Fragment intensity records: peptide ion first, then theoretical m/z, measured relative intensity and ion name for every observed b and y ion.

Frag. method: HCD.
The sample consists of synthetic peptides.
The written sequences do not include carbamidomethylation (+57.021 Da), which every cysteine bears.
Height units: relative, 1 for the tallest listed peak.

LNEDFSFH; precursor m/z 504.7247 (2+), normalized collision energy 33
156.077;1.000 (y1+)
228.134;0.270 (b2+)
303.145;0.390 (y2+)
357.177;0.030 (b3+)
390.177;0.330 (y3+)
537.246;0.350 (y4+)
652.273;0.260 (y5+)
781.315;0.300 (y6+)
895.358;0.300 (y7+)

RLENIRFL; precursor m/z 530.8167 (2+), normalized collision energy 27
132.102;0.100 (y1+)
270.192;0.060 (b2+)
279.170;0.250 (y2+)
313.685;0.040 (b5++)
391.735;1.000 (b6++)
399.235;0.340 (b3+)
435.271;0.040 (y3+)
465.269;0.260 (b7++)
513.278;0.280 (b4+)
548.355;0.070 (y4+)
626.362;0.220 (b5+)
662.398;0.310 (y5+)
791.441;0.200 (y6+)
904.525;0.320 (y7+)

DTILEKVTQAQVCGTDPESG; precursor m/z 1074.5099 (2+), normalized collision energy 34
163.071;0.020 (y2+)
217.082;0.110 (b2+)
292.114;0.040 (y3+)
330.166;0.250 (b3+)
389.167;1.000 (y4+)
443.250;0.180 (b4+)
504.194;0.140 (y5+)
572.293;0.230 (b5+)
662.263;0.030 (y7+)
700.388;0.060 (b6+)
799.456;0.290 (b7+)
822.293;0.110 (y8+)
900.504;0.110 (b8+)
921.362;0.040 (y9+)
1028.562;0.070 (b9+)
1099.599;0.090 (b10+)
1227.658;0.060 (b11+)

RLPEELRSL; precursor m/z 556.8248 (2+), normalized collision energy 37
132.102;0.120 (y1+)
219.134;0.180 (y2+)
270.192;0.240 (b2+)
375.235;0.180 (y3+)
422.232;0.140 (y7++)
447.761;0.300 (b7++)
488.319;0.520 (y4+)
491.277;0.080 (b8++)
496.288;0.300 (b4+)
617.362;0.180 (y5+)
625.330;0.880 (b5+)
738.414;0.220 (b6+)
746.404;0.120 (y6+)
843.457;1.000 (y7+)
956.541;0.280 (y8+)

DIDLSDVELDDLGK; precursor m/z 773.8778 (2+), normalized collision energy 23
147.113;0.030 (y1+)
204.134;0.170 (y2+)
229.118;0.420 (b2+)
317.218;0.060 (y3+)
344.145;1.000 (b3+)
432.245;0.070 (y4+)
457.229;0.320 (b4+)
544.261;0.170 (b5+)
545.767;0.020 (y10++)
547.272;0.140 (y5+)
602.309;0.040 (y11++)
659.288;0.120 (b6+)
659.822;0.110 (y12++)
660.356;0.180 (y6+)
716.364;0.010 (y13++)
758.357;0.130 (b7+)
789.399;0.390 (y7+)
887.399;0.080 (b8+)
888.467;0.170 (y8+)
1000.483;0.030 (b9+)
1003.494;0.330 (y9+)
1090.526;0.770 (y10+)
1115.510;0.020 (b10+)
1203.610;0.160 (y11+)
1230.537;0.020 (b11+)
1318.637;0.320 (y12+)
1343.621;0.020 (b12+)

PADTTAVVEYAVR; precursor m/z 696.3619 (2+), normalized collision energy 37
169.097;0.540 (b2+)
175.119;0.370 (y1+)
274.187;0.060 (y2+)
284.124;1.000 (b3+)
345.224;0.110 (y3+)
385.172;0.190 (b4+)
486.219;0.060 (b5+)
508.288;0.500 (y4+)
557.257;0.100 (b6+)
637.330;0.300 (y5+)
656.325;0.030 (b7+)
736.399;0.740 (y6+)
835.467;0.780 (y7+)
906.504;0.940 (y8+)
1007.552;0.700 (y9+)
1108.600;0.550 (y10+)
1223.627;0.710 (y11+)
1294.664;0.560 (y12+)

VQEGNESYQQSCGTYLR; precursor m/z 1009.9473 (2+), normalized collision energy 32
175.119;0.460 (y1+)
228.134;0.800 (b2+)
288.203;0.230 (y2+)
357.177;0.270 (b3+)
414.198;0.070 (b4+)
451.266;0.260 (y3+)
528.241;0.090 (b5+)
552.314;0.130 (y4+)
609.336;0.510 (y5+)
657.284;0.140 (b6+)
769.366;0.370 (y6+)
856.398;0.940 (y7+)
984.457;0.760 (y8+)
1112.515;1.000 (y9+)
1275.579;0.690 (y10+)
1362.611;0.900 (y11+)
1491.653;0.280 (y12+)
1605.696;0.130 (y13+)
1662.718;0.390 (y14+)
1791.760;0.410 (y15+)

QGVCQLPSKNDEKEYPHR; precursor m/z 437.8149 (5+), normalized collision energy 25
175.119;0.030 (y1+)
205.119;0.020 (y3++)
285.156;0.030 (b3+)
286.651;0.020 (y4++)
312.178;0.020 (y2+)
320.163;0.070 (y7+++)
409.231;0.120 (y3+)
415.219;0.030 (y6++)
445.186;0.030 (b4+)
468.229;0.040 (y11+++)
479.741;0.110 (y7++)
495.577;0.010 (b13+++)
500.579;1.000 (y12+++)
537.254;0.010 (y8++)
538.274;0.070 (y13+++)
572.294;0.060 (y4+)
573.245;0.090 (b5+)
580.960;0.010 (y14+++)
594.276;0.040 (y9++)
634.304;0.070 (y15+++)
658.323;0.040 (y10++)
701.337;0.050 (y5+)
701.839;0.110 (y11++)
750.365;0.050 (y12++)

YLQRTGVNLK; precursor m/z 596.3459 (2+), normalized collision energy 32
147.113;0.526 (y1+)
260.197;0.263 (y2+)
277.155;0.158 (b2+)
374.240;0.158 (y3+)
458.272;0.105 (y8++)
466.751;0.211 (b8++)
514.814;0.211 (y9++)
523.293;0.053 (b9++)
561.314;0.105 (b4+)
631.377;0.053 (y6+)
719.383;0.105 (b6+)
787.478;0.105 (y7+)
818.452;0.368 (b7+)
915.537;0.316 (y8+)
932.495;1.000 (b8+)
1028.621;0.053 (y9+)
1045.579;0.368 (b9+)

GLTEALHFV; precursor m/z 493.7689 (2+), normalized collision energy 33
118.086;0.060 (y1+)
171.113;0.540 (b2+)
265.155;0.300 (y2+)
272.160;0.170 (b3+)
401.203;0.010 (b4+)
402.214;1.000 (y3+)
408.716;0.040 (y7++)
435.229;0.080 (b8++)
472.240;0.020 (b5+)
515.298;0.190 (y4+)
586.335;0.620 (y5+)
715.377;0.350 (y6+)
722.383;0.020 (b7+)
816.425;0.520 (y7+)
869.452;0.020 (b8+)

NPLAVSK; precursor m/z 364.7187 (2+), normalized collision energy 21
147.113;0.050 (y1+)
212.103;0.060 (b2+)
234.145;0.170 (y2+)
259.171;0.020 (y5++)
307.697;1.000 (y6++)
325.187;0.070 (b3+)
333.213;0.120 (y3+)
396.224;0.030 (b4+)
404.250;0.410 (y4+)
517.334;0.210 (y5+)
614.387;0.120 (y6+)

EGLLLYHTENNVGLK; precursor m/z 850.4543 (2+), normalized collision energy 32
147.113;0.330 (y1+)
187.071;0.320 (b2+)
260.197;0.150 (y2+)
300.155;1.000 (b3+)
317.218;0.510 (y3+)
413.239;0.420 (b4+)
416.287;0.130 (y4+)
506.265;0.250 (y9++)
526.324;0.120 (b5+)
530.330;0.080 (y5+)
587.796;0.150 (y10++)
642.815;0.050 (b11++)
644.373;0.250 (y6+)
689.387;0.040 (b6+)
700.880;0.130 (y12++)
757.422;0.040 (y13++)
773.415;0.190 (y7+)
785.933;0.040 (y14++)
826.446;0.100 (b7+)
874.463;0.510 (y8+)
927.493;0.050 (b8+)
1011.522;0.680 (y9+)
1056.536;0.030 (b9+)
1170.579;0.040 (b10+)
1174.585;0.540 (y10+)
1284.622;0.070 (b11+)
1287.669;0.200 (y11+)
1383.690;0.040 (b12+)
1400.753;0.040 (y12+)
1440.712;0.070 (b13+)
1553.796;0.030 (b14+)

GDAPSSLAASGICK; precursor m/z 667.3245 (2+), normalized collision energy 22
147.113;0.020 (y1+)
173.056;0.010 (b2+)
244.093;0.050 (b3+)
307.143;0.050 (y2+)
341.146;0.020 (b4+)
428.178;0.010 (b5+)
477.249;0.050 (y4+)
515.210;0.020 (b6+)
545.782;1.000 (y11++)
564.281;0.080 (y5+)
581.300;0.220 (y12++)
628.294;0.060 (b7+)
635.318;0.130 (y6+)
638.814;0.190 (y13++)
699.331;0.030 (b8+)
706.355;0.220 (y7+)
770.368;0.030 (b9+)
819.439;0.070 (y8+)
857.400;0.020 (b10+)
906.471;0.070 (y9+)
993.503;0.070 (y10+)
1027.505;0.010 (b12+)
1090.556;0.110 (y11+)